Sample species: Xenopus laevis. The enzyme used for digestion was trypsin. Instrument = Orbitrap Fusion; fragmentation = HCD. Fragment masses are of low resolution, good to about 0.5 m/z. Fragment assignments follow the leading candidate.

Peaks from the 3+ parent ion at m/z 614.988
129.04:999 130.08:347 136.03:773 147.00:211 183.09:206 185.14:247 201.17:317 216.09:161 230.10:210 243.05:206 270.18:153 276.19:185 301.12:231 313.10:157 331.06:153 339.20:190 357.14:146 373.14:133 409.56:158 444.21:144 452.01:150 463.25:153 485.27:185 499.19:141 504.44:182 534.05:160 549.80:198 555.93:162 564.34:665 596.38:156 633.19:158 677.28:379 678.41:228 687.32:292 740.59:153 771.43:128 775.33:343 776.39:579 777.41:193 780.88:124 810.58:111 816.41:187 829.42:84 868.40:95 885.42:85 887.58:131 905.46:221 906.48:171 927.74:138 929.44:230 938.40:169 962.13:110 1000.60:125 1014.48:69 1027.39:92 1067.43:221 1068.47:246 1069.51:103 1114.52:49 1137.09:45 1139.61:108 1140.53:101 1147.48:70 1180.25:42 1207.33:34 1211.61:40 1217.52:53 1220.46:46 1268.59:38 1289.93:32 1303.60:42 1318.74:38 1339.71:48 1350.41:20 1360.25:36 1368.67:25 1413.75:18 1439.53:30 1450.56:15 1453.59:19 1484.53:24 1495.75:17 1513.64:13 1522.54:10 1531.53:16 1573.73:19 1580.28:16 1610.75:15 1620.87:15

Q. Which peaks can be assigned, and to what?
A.
147.00,y1 +K
564.34,y5
677.28,y6 +L
339.20,y6^2+
776.39,y7 +V
905.46,y8 +E
1068.47,y9 +Y
357.14,y9^3+
1139.61,y10 +A
1268.59,y11 +E
1339.71,y12 +A
276.19,b2 +FK
775.33,b7
938.40,b8 +Y
1067.43,b9 +E
129.04,y1-18
444.21,y8-18^2+
687.32,b6-17
136.03,immonium Y
777.41,y7 M+1
1069.51,y9 M+1

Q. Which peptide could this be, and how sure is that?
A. FKEVAEAYEVLSDSKK
Assignment confidence: firm

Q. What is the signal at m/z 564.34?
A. The peak at m/z 564.34 is assigned to y5, which represents the last 5 residues (SDSKK), charge 1+.

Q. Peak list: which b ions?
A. b2, b7, b8 and b9.

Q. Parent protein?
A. DnaJ homolog subfamily B member 6-A (dnajb6-a, Q5FWN8), residues 46 to 61 (other genes whose proteins hold it: 3).

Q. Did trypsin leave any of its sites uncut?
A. The number of missed sites is 2: after K2 and K15.